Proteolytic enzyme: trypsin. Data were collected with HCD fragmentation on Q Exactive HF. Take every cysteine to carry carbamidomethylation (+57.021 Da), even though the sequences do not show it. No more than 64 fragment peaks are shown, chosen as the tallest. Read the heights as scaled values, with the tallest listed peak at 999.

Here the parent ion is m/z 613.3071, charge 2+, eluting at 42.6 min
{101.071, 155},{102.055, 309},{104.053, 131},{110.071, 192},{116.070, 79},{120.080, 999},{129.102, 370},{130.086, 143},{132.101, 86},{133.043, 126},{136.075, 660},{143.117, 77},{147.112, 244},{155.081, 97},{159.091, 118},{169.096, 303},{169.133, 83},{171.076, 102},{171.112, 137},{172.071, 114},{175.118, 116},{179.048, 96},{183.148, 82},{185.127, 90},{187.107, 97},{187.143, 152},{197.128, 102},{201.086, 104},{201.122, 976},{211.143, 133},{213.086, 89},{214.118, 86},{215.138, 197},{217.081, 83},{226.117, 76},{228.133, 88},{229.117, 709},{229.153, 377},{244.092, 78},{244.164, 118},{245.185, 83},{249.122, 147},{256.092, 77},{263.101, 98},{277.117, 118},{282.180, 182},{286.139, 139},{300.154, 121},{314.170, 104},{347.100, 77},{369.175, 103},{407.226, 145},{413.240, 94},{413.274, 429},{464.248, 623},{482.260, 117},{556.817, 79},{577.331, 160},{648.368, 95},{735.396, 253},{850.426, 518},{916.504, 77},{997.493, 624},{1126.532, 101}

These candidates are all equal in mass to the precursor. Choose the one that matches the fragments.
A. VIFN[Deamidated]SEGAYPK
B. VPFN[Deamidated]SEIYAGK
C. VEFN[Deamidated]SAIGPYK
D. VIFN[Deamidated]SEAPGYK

C, VEFN[Deamidated]SAIGPYK.

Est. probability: 0.99
Fragment assignments: imm(F) (120.080), a2 (201.122), b2 (229.117), imm(Y) (136.075), y9 (997.493), y4 (464.248), y8 (850.426), y1-H2O (129.102), imm(E) (102.055), y7 (735.396), y1 (147.112), y5 (577.331), int. EF-CO (249.122), y3 (407.226), y1-NH3 (130.086), int. IG (171.112), int. EF (277.117), y10 (1126.532), int. FN[Deamidated] (263.101), int. GP (155.081), y6 (648.368), int. AI (185.127), int. IG-CO (143.117)